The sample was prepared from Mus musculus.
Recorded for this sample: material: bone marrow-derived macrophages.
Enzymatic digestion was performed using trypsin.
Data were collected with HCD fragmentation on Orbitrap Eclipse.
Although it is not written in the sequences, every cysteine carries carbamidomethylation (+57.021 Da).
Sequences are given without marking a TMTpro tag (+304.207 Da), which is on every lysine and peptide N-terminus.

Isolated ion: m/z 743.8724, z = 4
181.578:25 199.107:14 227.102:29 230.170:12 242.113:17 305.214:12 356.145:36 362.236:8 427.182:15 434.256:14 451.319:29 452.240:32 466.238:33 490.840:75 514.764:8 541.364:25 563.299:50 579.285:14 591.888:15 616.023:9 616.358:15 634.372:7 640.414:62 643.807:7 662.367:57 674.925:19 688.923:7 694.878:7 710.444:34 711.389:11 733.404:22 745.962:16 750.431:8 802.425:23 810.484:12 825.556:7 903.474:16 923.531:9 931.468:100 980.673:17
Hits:
#1 EEVAS[Phospho]EPEEAAS[Phospho]PTTPKK 99%
Chemical formula: C104[13C]21H207N23[15N]6O48P2
Calculated monoisotopic mass: 2971.4650 Da
Share of listed intensity explained: 76%
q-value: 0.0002
Protein's organism: Mus musculus
Neutral mass: 2971.460 Da
Fragment matches: y1 451.319; y3 980.673; y3^2 490.840; y4^2 541.364; y5^2 591.888; y6^2 640.414; b1 434.256; b2 563.299; b3 662.367; b4 733.404; y7-H3PO4^2 674.925; y8-H3PO4^2 710.444; y8-H2O^2 750.431; y9-H3PO4^2 745.962; y10-H3PO4^2 810.484; y12-H3PO4^2 923.531; b5-H3PO4 802.425; b6-H3PO4 931.468; a3 634.372; int PT 199.107; int EP 227.102; int EPE 356.145; int PEEA 427.182; tag ion 305.214